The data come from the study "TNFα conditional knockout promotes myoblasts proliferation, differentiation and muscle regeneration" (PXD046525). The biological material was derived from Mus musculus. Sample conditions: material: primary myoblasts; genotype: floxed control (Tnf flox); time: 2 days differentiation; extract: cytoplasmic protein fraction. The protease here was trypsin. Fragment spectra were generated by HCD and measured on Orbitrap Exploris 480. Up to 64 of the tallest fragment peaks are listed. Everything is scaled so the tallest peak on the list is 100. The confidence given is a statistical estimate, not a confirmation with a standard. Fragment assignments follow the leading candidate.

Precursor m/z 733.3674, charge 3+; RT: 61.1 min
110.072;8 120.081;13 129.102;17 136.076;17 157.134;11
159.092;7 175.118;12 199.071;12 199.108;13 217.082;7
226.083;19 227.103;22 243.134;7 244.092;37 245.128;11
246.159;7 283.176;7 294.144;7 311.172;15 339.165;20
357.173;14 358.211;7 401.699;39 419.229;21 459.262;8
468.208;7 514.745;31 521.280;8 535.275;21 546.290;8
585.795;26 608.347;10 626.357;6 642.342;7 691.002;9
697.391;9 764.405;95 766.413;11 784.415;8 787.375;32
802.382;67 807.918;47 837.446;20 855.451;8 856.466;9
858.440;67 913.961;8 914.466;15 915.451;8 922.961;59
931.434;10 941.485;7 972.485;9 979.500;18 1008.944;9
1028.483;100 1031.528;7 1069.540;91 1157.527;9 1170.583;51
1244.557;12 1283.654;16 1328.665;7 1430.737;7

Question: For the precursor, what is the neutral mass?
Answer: 2197.080 Da, the result of (m/z minus 1.00728) times 3.

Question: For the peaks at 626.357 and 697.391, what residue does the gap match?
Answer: A residue mass of 71.037, that of alanine (A), matches the observed gap of 71.034.

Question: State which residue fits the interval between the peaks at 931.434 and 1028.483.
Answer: The peaks are 97.049 apart, matching proline (P) with residue mass 97.053.

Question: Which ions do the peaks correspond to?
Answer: 175.118 y1; 401.699 y6++; 514.745 y8++; 608.347 b7-H2O; 626.357 b7; 697.391 b8; 766.413 b9-H2O; 784.415 b9; 802.382 y6; 837.446 b10-H2O; 855.451 b10; 915.451 y17++; 931.434 y7; 1028.483 y8; 1157.527 y9; 1170.583 b13; 1244.557 y10

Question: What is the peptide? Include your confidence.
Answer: SPALASVASAVSEPEPQC(cam)ELR (firm, 99%)

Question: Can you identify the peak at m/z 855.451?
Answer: m/z 855.451 is b10: the first 10 residues (SPALASVASA), charge 1+.

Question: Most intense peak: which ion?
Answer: That's y8 at m/z 1028.483, in other words the last 8 residues (PEPQCELR), charge 1+.

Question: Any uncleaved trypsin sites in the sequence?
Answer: No missed sites.

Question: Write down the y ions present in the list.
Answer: y1, y6, y7, y8, y9, y10 and y17.